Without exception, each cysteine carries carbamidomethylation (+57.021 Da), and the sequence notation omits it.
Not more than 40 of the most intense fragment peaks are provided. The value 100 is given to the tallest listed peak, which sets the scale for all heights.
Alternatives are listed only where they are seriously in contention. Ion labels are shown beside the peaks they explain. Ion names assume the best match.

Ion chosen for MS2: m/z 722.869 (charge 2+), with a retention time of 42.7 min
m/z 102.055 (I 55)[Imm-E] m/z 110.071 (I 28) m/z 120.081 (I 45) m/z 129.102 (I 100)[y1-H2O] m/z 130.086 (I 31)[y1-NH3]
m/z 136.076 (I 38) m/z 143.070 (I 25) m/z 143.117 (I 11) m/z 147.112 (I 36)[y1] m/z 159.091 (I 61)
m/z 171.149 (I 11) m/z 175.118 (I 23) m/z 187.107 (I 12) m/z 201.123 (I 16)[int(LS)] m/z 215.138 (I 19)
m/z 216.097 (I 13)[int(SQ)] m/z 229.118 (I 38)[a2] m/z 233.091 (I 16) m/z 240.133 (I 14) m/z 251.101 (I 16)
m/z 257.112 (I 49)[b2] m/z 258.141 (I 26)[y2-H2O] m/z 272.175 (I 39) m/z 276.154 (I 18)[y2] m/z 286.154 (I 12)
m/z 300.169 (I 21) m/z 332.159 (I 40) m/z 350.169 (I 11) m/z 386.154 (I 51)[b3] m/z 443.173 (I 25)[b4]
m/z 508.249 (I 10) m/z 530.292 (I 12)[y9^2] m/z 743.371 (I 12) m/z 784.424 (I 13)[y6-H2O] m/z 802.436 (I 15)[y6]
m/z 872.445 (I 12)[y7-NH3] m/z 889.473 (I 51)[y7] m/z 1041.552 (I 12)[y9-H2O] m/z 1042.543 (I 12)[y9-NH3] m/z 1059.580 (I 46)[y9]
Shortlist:
- (fo)-DLEGLSQRLEEK: high
Formula: C60H101N17O24
Bond coverage: 7 of 11
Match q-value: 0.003
Protein's organism: Mus musculus
Neutral mass: 1443.723 Da

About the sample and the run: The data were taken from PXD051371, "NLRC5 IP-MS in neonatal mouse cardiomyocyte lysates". Sample origin: Mus musculus. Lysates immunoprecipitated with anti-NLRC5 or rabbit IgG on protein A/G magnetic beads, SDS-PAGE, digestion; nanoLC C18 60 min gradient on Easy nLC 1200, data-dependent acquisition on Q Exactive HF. Protease used: trypsin. Spectra from Q Exactive HF, fragmentation method HCD.